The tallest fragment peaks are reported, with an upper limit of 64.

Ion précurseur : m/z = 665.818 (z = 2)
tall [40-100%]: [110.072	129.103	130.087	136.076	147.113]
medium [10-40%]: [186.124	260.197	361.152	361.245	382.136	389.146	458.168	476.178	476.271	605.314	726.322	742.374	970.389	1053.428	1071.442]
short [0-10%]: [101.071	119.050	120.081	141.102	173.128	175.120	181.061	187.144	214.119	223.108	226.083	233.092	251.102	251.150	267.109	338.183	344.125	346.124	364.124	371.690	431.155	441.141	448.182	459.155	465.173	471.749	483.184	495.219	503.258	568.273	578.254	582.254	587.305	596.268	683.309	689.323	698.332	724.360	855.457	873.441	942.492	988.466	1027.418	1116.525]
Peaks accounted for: y1 (147.113); y2 (260.197); y3 (361.245); y4 (476.271); y5 (605.314); y6 (742.374); y6(2+) (371.690); y7 (855.457); y8 (942.492); y8(2+) (471.749); b2 (226.083); b3 (389.146); b4 (476.178); b6 (726.322); b8 (970.389); b9 (1071.442); y1-H2O (129.103); y1-NH3 (130.087); y5-H2O (587.305); y6-H2O (724.360); b4-H2O (458.168); b4-NH3 (459.155); b9-H2O (1053.428); a3 (361.152); a4 (448.182); YS-CO internal (223.108); YS-H2O internal (233.092); YS internal (251.102); LH internal (251.150); HE internal (267.109); SLH internal (338.183); EDT internal (346.124); HED-H2O internal (364.124); HED internal (382.136); HEDT internal (483.184); LHED internal (495.219); immonium Q (101.071); immonium H (110.072); immonium Y (136.076)
Top hit: [Gln->pyro-Glu]-QNYSLHEDTLK
Assignment confidence: 99%
Chemical formula: C58H87N15O21; Calculated mass: 1329.6201 Da; Matched intensity: 83%; Backbone bonds with an ion: 9 of 10; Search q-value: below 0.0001; Protein match: Type I secretion outer membrane protein, TolC family (L490_0946, A0ABR4RHT0); Observed mass: 1329.621 Da; Stretches of unproven order: Q1-N2

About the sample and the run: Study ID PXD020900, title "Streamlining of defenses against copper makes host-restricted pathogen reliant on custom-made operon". This one is from Bordetella bronchiseptica. The study examines how Bordetella species cope with copper excess. Bacteria grown in Stainer-Scholte medium with or without 2 mM CuSO4 were analysed by shotgun proteomics of soluble and insoluble fractions to find copper-induced proteins. Sample conditions: material: cells; medium: Stainer-Scholte medium. Cleavage enzyme: trypsin. The peptides were measured on Q Exactive.